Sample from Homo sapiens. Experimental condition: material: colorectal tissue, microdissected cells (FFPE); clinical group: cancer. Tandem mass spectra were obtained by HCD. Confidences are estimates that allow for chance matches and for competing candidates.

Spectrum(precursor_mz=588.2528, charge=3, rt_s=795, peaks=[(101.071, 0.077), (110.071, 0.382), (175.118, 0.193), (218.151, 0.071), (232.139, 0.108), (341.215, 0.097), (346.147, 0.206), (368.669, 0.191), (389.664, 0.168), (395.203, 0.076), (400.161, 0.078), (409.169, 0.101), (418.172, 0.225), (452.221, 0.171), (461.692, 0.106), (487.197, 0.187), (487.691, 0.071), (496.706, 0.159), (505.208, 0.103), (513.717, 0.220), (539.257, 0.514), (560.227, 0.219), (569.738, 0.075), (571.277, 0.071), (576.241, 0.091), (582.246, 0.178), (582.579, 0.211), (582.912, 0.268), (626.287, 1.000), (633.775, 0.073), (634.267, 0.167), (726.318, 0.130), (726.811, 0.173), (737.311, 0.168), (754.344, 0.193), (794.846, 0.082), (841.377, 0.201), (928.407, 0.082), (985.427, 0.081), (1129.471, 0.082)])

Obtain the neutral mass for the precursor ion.
It comes to 1761.737 Da, via (m/z − 1.00728) × 3.

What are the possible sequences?
1. SSHGQHGSGSSQSSGYGR, 99%

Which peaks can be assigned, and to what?
101.07 immonium Q, 110.07 immonium H, 175.12 y1, 232.14 y2, 346.15 b7++, 368.67 y7-H2O++, 389.66 b8++, 395.20 y3, 409.17 b9-H2O++, 418.17 b9++, 452.22 y4, 461.69 b10++, 505.21 b11++, 539.26 y5, 560.23 b12-H2O++, 582.25 precursor-H2O+++, 582.58 precursor-NH3+++, 582.91 precursor-NH3+++ iso1, 626.29 y6, 633.78 y13++, 634.27 b6, 726.32 y15++, 737.31 y7-NH3, 754.34 y7, 794.85 y16++, 841.38 y8, 928.41 y9, 985.43 y10, 1129.47 y12

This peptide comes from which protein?
Hornerin (HRNR, Q86YZ3), residues 1100 to 1117.

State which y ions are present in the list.
y1, y2, y3, y4, y5, y6, y7, y8, y9, y10, y12, y13, y15 and y16.

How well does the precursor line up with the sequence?
Computed m/z 588.2544, giving -2.8 ppm error.

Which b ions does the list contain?
b6, b7, b8, b9, b10 and b11.